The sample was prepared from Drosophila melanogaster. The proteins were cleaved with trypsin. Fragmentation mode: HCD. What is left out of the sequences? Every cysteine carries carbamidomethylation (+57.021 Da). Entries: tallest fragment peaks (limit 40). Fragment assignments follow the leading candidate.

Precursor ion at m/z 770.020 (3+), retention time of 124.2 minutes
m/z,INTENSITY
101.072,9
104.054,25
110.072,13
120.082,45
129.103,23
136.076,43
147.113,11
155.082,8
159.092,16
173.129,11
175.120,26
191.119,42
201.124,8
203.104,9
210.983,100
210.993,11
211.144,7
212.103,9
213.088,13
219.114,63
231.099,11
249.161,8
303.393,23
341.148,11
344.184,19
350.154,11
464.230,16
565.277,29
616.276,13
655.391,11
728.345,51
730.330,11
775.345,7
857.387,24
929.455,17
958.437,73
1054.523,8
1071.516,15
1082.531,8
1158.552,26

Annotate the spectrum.
958.437 y8+, 219.114 b2+, 728.345 y6+, 120.082 Imm-F, 136.076 Imm-Y, 191.119 a2+, 565.277 y5+, 175.120 y1+, 1158.552 y10+, 104.054 Imm-M, 857.387 y7+, 344.184 ITE internal, 464.230 y4+, 1071.516 y9+, 616.276 PGGEFQ internal, 213.088 TE-H2O internal, 341.148 PGGE internal, 173.129 SI-CO internal, 231.099 TE internal, 350.154 b3+, 212.103 PGG internal, 101.072 Imm-Q, 203.104 TE-CO internal, 201.124 SI internal, 155.082 PG internal

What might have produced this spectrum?
* AFMPGGEFQNASITEYTSAMR | 0.99

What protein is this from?
Probable cytochrome P450 12d1 distal, mitochondrial (Cyp12d1-d, Q7KR10), residues 56 to 76 (not unique: other genes encoding it, 1).

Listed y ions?
y1, y4, y5, y6, y7, y8, y9 and y10.

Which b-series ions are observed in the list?
b2 and b3.

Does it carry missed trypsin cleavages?
The peptide contains none.